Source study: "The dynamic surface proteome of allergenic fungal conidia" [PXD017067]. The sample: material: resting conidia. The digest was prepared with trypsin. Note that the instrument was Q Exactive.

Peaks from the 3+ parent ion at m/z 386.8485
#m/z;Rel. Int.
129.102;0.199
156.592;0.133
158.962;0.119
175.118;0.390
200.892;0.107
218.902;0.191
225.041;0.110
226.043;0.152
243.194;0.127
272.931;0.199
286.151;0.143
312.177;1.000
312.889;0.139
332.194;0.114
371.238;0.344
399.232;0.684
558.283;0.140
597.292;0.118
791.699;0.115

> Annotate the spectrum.
175.12 -> y_1, 312.18 -> y_2, 156.59 -> y_2^2, 286.15 -> b_2, 399.23 -> b_3, 597.29 -> b_5-CH4SO, 371.24 -> a_3

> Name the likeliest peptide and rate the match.
RELM(ox)DADHR
Confidence: 98%

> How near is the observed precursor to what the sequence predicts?
With a calculated m/z of 386.8489, the error comes to -0.9 ppm.